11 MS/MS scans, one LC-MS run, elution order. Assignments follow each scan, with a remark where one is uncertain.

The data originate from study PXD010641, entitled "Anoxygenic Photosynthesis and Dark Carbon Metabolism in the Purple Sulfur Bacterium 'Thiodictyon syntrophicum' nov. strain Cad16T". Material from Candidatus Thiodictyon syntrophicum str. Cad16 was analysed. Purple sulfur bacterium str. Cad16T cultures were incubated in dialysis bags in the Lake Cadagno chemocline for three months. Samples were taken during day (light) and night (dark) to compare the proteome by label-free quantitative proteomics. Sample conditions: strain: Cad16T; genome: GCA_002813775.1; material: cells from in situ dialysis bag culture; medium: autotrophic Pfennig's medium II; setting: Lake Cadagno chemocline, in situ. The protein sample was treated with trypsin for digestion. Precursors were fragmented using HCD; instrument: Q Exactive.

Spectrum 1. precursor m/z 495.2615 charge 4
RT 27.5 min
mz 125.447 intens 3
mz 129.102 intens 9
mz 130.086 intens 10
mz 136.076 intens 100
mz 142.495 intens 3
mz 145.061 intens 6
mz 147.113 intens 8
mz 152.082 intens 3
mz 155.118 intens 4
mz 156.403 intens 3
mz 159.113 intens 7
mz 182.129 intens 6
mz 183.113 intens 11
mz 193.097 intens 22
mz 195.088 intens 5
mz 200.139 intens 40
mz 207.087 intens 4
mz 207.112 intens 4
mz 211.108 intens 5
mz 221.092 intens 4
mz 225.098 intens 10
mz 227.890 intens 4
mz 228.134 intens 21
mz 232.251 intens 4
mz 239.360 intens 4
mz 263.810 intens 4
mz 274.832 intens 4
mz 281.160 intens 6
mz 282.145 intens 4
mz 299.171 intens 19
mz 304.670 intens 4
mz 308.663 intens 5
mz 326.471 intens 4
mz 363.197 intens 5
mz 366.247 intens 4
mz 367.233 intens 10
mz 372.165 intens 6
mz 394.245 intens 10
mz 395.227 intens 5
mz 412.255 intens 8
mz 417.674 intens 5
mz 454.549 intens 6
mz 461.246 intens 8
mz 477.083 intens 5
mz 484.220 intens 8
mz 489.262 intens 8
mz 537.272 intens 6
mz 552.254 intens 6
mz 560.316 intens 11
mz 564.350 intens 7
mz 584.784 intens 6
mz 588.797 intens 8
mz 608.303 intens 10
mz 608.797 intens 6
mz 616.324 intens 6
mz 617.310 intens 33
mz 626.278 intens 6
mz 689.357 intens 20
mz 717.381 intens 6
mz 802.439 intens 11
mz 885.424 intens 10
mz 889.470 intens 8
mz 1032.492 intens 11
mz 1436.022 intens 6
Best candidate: QVAIIGYGSQGHAHANNLK (90%)
Modified residues: none
Theoretical neutral mass: 1977.0181 Da
Intensity explained: 59%
From protein: Ketol-acid reductoisomerase (NADP(+)) (ilvC, A0A2K8UEJ0)
Location: 20-38
Species: Candidatus Thiodictyon
Ions assigned: 129.102 -> y1-H2O; 130.086 -> y1-NH3; 136.076 -> imm(Y); 145.061 -> GS internal; 147.113 -> y1; 193.097 -> GY-CO internal; 195.088 -> GH internal; 200.139 -> a2; 211.108 -> b2-NH3; 221.092 -> GY internal; 228.134 -> b2; 281.160 -> b3-H2O; 282.145 -> b3-NH3; 299.171 -> b3; 394.245 -> b4-H2O; 395.227 -> b4-NH3; 412.255 -> b4; 564.350 -> b6-H2O; 588.797 -> y11²⁺; 608.303 -> y12-H2O²⁺; 608.797 -> y12-NH3²⁺; 617.310 -> y12²⁺; 802.439 -> b8; 889.470 -> b9

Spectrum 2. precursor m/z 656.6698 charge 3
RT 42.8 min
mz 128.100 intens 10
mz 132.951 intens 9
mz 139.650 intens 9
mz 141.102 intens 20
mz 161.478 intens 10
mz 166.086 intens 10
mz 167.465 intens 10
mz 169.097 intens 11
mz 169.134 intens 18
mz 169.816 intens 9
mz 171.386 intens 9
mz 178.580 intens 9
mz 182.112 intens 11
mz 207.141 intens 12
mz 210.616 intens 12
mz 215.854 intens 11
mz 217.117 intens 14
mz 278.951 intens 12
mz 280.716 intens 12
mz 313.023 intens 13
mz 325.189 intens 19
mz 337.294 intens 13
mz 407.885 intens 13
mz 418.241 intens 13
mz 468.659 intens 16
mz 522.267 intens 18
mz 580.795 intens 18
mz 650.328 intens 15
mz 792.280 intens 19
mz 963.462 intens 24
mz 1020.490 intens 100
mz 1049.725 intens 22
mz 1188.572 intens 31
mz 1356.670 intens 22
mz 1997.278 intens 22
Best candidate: AALEHQAGGGAGPAPAPVAGATP (90%)
Modified residues: none
Theoretical neutral mass: 1966.9861 Da
Intensity explained: 41%
From protein: CTP synthase (pyrG, A0A2K8UBS0)
Location: 538-560
Species: Candidatus Thiodictyon
Ions assigned: 217.117 -> y2; 325.189 -> PVAG internal; 522.267 -> b5; 650.328 -> b6; 963.462 -> b11; 1020.490 -> b12; 1188.572 -> b14; 1356.670 -> b16

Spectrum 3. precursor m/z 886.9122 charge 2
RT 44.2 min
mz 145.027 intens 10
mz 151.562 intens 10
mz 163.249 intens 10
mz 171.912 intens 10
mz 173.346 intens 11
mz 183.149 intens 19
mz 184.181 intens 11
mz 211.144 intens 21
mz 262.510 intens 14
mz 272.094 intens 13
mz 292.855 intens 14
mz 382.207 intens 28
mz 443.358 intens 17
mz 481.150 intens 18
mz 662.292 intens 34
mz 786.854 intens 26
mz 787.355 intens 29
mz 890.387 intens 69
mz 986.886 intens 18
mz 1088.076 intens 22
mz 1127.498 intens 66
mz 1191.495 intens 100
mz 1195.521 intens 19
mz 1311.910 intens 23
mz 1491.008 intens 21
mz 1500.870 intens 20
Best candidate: VTPLGNPGM[+15.9949]PMPGGM[+15.9949]ER (85%)
Modified residues: oxidation on M9 and oxidation on M15
Theoretical neutral mass: 1771.8055 Da
Intensity explained: 54%
From protein: Peroxiredoxin family protein (THSYN_17320, A0A2K8UAC2)
Location: 55-71
Species: Candidatus Thiodictyon
Ions assigned: 382.207 -> PLGN internal; 662.292 -> y6; 786.854 -> y15²⁺; 787.355 -> y15²⁺ M+1; 890.387 -> y8; 1127.498 -> y11-CH4SO; 1191.495 -> y11

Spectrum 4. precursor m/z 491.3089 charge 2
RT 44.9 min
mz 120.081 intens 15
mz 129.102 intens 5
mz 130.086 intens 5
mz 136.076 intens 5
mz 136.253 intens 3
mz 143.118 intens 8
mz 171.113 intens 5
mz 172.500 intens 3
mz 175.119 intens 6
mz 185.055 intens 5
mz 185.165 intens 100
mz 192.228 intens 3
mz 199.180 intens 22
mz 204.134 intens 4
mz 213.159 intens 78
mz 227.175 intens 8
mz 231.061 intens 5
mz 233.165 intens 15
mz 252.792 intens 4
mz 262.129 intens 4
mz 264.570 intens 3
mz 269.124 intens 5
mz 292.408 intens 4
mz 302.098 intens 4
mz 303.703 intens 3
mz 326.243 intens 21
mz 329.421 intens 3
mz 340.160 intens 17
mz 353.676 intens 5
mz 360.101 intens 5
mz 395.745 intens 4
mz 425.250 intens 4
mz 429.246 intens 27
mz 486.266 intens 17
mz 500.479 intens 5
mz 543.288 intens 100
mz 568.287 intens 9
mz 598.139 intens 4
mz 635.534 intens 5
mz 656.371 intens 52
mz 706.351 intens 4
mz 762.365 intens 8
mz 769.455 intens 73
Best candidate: VILLGGPGAGK (99%)
Modified residues: none
Theoretical neutral mass: 980.6019 Da
Intensity explained: 77%
From protein: Adenylate kinase (adk, A0A2K8UGF3)
Location: 3-13
Species: Candidatus Thiodictyon
Ions assigned: 129.102 -> y1-H2O; 130.086 -> y1-NH3; 143.118 -> LG-CO internal; 171.113 -> LG internal; 185.165 -> a2; 199.180 -> IL-CO internal; 204.134 -> y2; 213.159 -> b2; 227.175 -> IL internal; 269.124 -> GGPG internal; 326.243 -> b3; 429.246 -> y5; 486.266 -> y6; 543.288 -> y7; 656.371 -> y8; 769.455 -> y9

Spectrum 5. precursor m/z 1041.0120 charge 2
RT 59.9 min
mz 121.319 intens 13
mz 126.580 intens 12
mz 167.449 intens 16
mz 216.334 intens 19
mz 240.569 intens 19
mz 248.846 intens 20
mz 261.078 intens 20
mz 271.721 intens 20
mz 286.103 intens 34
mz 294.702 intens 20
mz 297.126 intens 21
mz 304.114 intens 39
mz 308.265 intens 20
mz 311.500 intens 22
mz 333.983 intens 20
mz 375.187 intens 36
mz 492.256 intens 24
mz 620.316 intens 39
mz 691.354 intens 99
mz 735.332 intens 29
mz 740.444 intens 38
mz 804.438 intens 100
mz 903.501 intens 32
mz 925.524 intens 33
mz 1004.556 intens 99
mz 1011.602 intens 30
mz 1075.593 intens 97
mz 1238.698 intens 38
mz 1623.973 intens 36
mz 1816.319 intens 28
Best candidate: TSDVAGDGTTTATVLAQAM[+15.9949]VR (90%)
Modified residues: oxidation on M19
Theoretical neutral mass: 2080.0106 Da
Intensity explained: 59%
From protein: Chaperonin GroEL (groEL, A0A2K8UEQ2)
Location: 81-101
Species: Candidatus Thiodictyon
Ions assigned: 286.103 -> b3-H2O; 304.114 -> b3; 375.187 -> TTTA internal; 492.256 -> y4; 620.316 -> y5; 691.354 -> y6; 740.444 -> y7-CH4SO; 804.438 -> y7; 903.501 -> y8; 1004.556 -> y9; 1075.593 -> y10

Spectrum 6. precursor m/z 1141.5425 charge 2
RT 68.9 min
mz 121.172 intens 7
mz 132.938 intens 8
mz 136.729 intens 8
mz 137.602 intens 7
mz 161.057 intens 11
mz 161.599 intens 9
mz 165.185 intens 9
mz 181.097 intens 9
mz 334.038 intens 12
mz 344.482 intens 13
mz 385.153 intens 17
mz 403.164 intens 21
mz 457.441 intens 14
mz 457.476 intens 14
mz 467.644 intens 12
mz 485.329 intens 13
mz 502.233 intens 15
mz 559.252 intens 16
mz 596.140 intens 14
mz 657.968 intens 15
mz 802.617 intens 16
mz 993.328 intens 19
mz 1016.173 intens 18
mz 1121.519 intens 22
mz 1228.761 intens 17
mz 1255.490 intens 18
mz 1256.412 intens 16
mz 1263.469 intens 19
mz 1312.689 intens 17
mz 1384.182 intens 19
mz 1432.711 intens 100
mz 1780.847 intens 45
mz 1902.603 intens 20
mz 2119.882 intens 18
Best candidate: M[+15.9949]PSAVGYQPTLASEMGTLQER (90%)
Modified residues: oxidation on M1
Theoretical neutral mass: 2281.0719 Da
Intensity explained: 40%
From protein: ATP synthase subunit beta (atpD, A0A2K8UHI3)
Location: 260-280
Species: Candidatus Thiodictyon
Ions assigned: 181.097 -> b2-CH4SO; 385.153 -> b4-H2O; 403.164 -> b4; 502.233 -> b5; 559.252 -> b6; 1121.519 -> y10; 1432.711 -> y13; 1780.847 -> y16

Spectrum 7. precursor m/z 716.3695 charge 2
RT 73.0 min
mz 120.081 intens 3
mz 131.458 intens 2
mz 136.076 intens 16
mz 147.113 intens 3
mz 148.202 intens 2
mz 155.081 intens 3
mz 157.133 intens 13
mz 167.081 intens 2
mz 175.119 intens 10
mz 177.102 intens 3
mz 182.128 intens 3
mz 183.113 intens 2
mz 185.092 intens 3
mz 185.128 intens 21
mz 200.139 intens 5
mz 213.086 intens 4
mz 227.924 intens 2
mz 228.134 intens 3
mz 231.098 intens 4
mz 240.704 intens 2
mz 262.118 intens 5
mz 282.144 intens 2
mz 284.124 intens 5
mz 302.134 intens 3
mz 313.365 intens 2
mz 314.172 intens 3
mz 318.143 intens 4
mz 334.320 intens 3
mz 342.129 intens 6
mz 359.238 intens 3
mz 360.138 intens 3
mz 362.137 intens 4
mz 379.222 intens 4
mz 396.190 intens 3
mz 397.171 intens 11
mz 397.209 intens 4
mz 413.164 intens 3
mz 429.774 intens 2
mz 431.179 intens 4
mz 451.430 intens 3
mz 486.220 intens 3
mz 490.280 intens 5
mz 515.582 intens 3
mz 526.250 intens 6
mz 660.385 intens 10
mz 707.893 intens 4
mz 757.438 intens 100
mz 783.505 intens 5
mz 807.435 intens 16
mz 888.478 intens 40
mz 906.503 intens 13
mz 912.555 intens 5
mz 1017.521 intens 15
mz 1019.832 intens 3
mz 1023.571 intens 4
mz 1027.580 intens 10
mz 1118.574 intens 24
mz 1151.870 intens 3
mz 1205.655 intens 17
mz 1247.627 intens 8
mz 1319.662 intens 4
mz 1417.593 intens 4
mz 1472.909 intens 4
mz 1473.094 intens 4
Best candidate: IAETEMPGLMALR (99%)
Modified residues: none
Theoretical neutral mass: 1430.7262 Da
Intensity explained: 60%
From protein: Adenosylhomocysteinase (ahcY, A0A2K8U432)
Location: 24-36
Species: Candidatus Thiodictyon
Ions assigned: 155.081 -> PG internal; 157.133 -> a2; 175.119 -> y1; 185.128 -> b2; 213.086 -> ET-H2O internal; 231.098 -> ET internal; 284.124 -> AET-H2O internal; 302.134 -> AET internal; 314.172 -> b3; 342.129 -> ETE-H2O internal; 359.238 -> y3; 360.138 -> ETE internal; 362.137 -> TEM internal; 379.222 -> y7²⁺; 397.209 -> b4-H2O; 431.179 -> AETE internal; 490.280 -> y4; 526.250 -> b5-H2O; 660.385 -> y6; 757.438 -> y7; 888.478 -> y8; 1017.521 -> y9; 1118.574 -> y10

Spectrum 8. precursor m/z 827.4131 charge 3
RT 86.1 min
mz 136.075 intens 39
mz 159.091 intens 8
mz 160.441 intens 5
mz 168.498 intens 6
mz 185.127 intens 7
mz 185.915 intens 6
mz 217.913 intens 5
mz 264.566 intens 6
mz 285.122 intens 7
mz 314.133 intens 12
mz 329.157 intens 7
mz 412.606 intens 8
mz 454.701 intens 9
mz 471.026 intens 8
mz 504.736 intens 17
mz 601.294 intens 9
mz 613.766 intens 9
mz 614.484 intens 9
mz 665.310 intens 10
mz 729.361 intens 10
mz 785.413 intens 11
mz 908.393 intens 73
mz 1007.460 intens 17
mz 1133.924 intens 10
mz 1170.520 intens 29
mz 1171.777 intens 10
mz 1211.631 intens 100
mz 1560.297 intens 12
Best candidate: M[+15.9949]RDFVDQVYVPDTLAIAGYYK (90%)
Modified residues: oxidation on M1
Theoretical neutral mass: 2479.2093 Da
Intensity explained: 69%
From protein: Uptake hydrogenase large subunit (THSYN_18905, A0A2K8UB45)
Location: 253-273
Species: Candidatus Thiodictyon
Ions assigned: 136.075 -> imm(Y); 185.127 -> LA internal; 314.133 -> PDT internal; 454.701 -> b7²⁺; 601.294 -> y5; 665.310 -> b5; 785.413 -> y7; 908.393 -> b7; 1007.460 -> b8; 1170.520 -> b9; 1211.631 -> y11

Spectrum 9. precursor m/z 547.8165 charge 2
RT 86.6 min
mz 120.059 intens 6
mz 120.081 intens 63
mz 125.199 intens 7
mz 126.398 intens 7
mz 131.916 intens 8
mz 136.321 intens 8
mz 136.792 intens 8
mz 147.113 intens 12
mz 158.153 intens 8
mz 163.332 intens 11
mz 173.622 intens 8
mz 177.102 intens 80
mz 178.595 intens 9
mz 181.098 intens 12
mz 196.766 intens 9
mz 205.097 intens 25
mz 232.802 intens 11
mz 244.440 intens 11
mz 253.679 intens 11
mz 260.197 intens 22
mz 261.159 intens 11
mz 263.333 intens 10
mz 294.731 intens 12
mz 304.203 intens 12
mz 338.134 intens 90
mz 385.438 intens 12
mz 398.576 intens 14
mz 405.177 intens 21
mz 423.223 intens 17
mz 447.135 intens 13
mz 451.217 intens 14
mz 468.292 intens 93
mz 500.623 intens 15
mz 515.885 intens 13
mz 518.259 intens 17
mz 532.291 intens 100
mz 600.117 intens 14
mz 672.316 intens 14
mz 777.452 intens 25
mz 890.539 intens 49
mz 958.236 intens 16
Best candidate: GFLFEQLIK (95%)
Modified residues: none
Theoretical neutral mass: 1093.6172 Da
Intensity explained: 34%
From protein: Glucose-1-phosphate adenylyltransferase (glgC, A0A2K8U2K0)
Location: 217-225
Species: Candidatus Thiodictyon
Ions assigned: 120.081 -> imm(F); 147.113 -> y1; 177.102 -> a2; 205.097 -> b2; 260.197 -> y2; 405.177 -> FEQ internal; 518.259 -> LFEQ internal; 777.452 -> y6; 890.539 -> y7

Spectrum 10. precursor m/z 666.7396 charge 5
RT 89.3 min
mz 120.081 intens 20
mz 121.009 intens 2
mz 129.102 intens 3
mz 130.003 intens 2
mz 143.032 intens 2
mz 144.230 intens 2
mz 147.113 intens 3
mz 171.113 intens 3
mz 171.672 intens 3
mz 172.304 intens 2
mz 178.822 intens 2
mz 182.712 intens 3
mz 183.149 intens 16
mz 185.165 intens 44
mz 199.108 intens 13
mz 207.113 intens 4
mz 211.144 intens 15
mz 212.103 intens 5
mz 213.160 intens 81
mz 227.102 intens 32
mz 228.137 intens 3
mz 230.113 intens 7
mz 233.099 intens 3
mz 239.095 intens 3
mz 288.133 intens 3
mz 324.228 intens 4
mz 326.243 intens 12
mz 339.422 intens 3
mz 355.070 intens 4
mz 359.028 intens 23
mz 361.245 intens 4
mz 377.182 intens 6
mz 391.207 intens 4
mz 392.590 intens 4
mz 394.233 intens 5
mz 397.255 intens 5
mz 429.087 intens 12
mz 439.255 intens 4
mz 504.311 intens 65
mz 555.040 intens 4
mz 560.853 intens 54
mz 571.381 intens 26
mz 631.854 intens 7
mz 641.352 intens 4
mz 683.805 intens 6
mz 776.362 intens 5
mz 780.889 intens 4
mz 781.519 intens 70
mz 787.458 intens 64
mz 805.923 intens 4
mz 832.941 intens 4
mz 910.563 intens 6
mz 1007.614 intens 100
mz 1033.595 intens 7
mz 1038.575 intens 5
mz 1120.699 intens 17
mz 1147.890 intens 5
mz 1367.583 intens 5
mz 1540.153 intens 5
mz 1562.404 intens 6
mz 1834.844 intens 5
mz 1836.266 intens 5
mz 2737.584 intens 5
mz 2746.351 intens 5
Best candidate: ATGM[+15.9949]TDGDFDKPIIAVANSFTQFVPGHVHLK (60%)
Ions assigned: 120.081 -> imm(F); 129.102 -> y1-H2O; 147.113 -> y1; 212.103 -> b3-H2O; 230.113 -> b3; 394.233 -> y7²⁺; 397.255 -> y3; 631.854 -> y11²⁺; 787.458 -> y7; 805.923 -> y14²⁺; 1033.595 -> y9

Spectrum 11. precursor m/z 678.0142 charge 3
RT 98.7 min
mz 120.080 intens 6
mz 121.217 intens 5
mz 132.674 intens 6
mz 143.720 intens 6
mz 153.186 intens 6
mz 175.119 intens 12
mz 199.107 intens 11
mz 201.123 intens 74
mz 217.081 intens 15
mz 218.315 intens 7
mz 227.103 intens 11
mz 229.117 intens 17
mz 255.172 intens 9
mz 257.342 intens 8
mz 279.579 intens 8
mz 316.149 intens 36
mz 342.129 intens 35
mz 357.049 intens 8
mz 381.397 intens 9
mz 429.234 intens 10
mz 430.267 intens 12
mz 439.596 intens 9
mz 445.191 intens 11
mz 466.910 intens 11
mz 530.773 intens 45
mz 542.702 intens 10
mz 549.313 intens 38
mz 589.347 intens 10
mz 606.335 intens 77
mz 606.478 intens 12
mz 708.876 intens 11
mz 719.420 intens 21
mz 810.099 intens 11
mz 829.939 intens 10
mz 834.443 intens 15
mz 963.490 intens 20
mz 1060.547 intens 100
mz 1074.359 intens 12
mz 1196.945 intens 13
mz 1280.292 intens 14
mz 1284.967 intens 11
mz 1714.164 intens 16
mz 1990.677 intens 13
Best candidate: DLSEVLSEVPEDLGFAGVR (99%)
Modified residues: none
Theoretical neutral mass: 2031.0161 Da
Intensity explained: 69%
From protein: Glucans biosynthesis protein G (THSYN_12895, A0A2K8U856)
Location: 147-165
Species: Candidatus Thiodictyon
Ions assigned: 120.080 -> imm(F); 175.119 -> y1; 199.107 -> PE-CO internal; 201.123 -> a2; 217.081 -> SE internal; 227.103 -> PE internal; 229.117 -> b2; 316.149 -> b3; 342.129 -> PED internal; 429.234 -> LSEV internal; 445.191 -> b4; 530.773 -> y10²⁺; 549.313 -> y5; 606.335 -> y6; 719.420 -> y7; 834.443 -> y8; 963.490 -> y9; 1060.547 -> y10